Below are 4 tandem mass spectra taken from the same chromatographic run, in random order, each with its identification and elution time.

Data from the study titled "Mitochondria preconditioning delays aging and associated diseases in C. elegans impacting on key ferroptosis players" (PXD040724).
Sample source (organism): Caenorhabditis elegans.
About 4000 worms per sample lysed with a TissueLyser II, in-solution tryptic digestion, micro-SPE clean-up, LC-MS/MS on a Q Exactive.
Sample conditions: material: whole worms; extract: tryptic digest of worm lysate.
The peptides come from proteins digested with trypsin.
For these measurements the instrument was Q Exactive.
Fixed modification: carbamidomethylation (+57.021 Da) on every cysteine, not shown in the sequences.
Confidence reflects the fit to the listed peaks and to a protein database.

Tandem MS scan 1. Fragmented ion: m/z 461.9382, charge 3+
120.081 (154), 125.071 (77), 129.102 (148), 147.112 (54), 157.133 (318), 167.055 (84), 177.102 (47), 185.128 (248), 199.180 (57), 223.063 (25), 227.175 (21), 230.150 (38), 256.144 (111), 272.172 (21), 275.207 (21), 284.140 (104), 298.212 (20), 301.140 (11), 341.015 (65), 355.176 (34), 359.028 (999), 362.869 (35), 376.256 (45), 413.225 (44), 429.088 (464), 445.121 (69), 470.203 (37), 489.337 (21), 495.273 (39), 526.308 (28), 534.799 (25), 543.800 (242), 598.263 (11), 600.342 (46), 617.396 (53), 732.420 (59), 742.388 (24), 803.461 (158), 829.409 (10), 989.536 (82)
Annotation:
- y1, 147.112
- y2, 275.207
- y3, 376.256
- y4, 489.337
- y6, 617.396
- y7, 732.420
- y8, 803.461
- y9, 989.536
- y9++, 495.273
- y10++, 543.800
- y10+++, 362.869
- y11++, 600.342
- b2, 185.128
- b3, 298.212
- y1-H2O, 129.102
- y10-H2O++, 534.799
- a2, 157.133
- int PWA, 355.176
- int PWAD, 470.203
- int PWADGA, 598.263
ID: ALLPWADGAITKK 0.99
tR = 93.1 min

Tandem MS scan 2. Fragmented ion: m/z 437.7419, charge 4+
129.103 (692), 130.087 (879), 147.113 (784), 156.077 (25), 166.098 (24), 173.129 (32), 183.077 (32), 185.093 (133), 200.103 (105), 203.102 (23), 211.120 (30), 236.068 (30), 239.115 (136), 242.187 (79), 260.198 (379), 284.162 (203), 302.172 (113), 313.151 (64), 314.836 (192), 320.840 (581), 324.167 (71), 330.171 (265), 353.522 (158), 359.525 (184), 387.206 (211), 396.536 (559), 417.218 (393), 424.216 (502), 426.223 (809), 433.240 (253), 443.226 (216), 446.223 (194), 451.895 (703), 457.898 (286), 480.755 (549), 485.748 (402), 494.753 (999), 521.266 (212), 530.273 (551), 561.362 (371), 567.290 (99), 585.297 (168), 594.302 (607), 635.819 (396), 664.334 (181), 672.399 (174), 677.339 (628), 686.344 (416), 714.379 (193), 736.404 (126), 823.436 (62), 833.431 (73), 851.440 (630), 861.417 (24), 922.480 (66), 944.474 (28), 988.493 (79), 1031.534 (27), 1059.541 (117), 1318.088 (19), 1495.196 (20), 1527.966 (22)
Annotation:
- y1, 147.113
- y2, 260.198
- y5, 561.362
- b2, 239.115
- b7, 851.440
- b7++, 426.223
- b8, 988.493
- b8++, 494.753
- b8+++, 330.171
- b9, 1059.541
- b9++, 530.273
- b10++, 594.302
- b10+++, 396.536
- y1-H2O, 129.103
- y1-NH3, 130.087
- y2-H2O, 242.187
- y6-NH3, 672.399
- b7-H2O, 833.431
- b7-H2O++, 417.218
- b8-H2O++, 485.748
- b9-H2O++, 521.266
- b10-H2O++, 585.297
- b11-H2O++, 635.819
- b12-H2O++, 686.344
- a2, 211.120
- precursor-H2O++++, 433.240
- int TT-H2O, 185.093
- int AQ, 200.103
- int TT, 203.102
- int TTV-H2O, 284.162
- int TTV, 302.172
ID: HTLRVEDHAQTTVIK 0.99
tR = 26.8 min

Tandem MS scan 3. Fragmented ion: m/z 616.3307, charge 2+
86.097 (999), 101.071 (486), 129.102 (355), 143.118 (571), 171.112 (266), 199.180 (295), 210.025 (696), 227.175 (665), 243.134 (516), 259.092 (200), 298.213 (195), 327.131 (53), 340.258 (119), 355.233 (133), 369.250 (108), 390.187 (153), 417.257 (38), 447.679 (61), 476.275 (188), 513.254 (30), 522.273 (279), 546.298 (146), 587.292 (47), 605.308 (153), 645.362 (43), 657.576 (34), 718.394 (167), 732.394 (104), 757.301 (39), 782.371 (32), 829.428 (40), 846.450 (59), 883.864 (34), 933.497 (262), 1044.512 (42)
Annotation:
- y4, 476.275
- y5, 605.308
- y6, 718.394
- y7, 846.450
- y8, 933.497
- b2, 171.112
- y1-H2O, 129.102
- y5-H2O, 587.292
- y7-NH3, 829.428
- y9-NH3, 1044.512
- y9-H2O++, 522.273
- a2, 143.118
- int LE, 243.134
- immonium L/I, 86.097
- immonium Q, 101.071
ID: GLQSQLESIEK 0.99
tR = 78.4 min

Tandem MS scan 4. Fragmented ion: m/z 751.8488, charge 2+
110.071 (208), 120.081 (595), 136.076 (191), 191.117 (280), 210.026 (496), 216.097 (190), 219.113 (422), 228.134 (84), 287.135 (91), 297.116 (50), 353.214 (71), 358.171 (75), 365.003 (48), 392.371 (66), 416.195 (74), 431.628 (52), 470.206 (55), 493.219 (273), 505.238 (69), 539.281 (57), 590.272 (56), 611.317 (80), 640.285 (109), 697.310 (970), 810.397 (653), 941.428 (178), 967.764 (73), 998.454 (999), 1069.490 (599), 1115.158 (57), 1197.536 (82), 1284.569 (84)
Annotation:
- y4, 493.219
- y5, 640.285
- y6, 697.310
- y7, 810.397
- y8, 941.428
- y9, 998.454
- y10, 1069.490
- y11, 1197.536
- y12, 1284.569
- b2, 219.113
- b5, 505.238
- y11-H2O++, 590.272
- b4-H2O, 416.195
- a2, 191.117
- int SQ, 216.097
- int ASQ, 287.135
- int ASQA, 358.171
- immonium F, 120.081
ID: FASQAGMIGFGTCR 0.99
tR = 90.6 min